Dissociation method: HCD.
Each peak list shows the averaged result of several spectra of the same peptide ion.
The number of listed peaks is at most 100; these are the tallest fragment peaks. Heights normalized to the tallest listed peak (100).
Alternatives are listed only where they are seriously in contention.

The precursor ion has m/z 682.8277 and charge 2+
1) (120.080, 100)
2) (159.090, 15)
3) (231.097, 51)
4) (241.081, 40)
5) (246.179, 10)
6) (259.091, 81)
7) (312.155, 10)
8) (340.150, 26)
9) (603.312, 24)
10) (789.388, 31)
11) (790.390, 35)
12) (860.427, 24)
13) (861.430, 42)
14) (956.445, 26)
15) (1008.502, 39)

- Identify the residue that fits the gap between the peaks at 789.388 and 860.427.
  Subtraction gives 71.039, which matches the residue mass of alanine (A) (71.037).

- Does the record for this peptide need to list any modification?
  Nope.

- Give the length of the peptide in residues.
  The peptide has 11 residues.

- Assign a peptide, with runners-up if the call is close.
  EEVFAWNNEVK
Match confidence: 0.99
Also possible: none in contention

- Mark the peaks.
  imm(F) = 120.080, imm(W) = 159.090, a2 = 231.097, b2-H2O = 241.081, y2 = 246.179, b2 = 259.091, b3-H2O = 340.150, y5 = 603.312, y6 = 789.388, y7 = 860.427

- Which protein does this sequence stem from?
  Alpha-aminoadipic semialdehyde dehydrogenase (ALDH7A1, P49419), residues 442 to 452.

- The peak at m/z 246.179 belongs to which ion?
  m/z 246.179 is assigned as y2, that is, the last 2 residues (VK), charge 1+.

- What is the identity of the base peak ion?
  m/z 120.080 is due to imm(F), that is, the immonium ion of phenylalanine.

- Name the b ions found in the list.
  b2.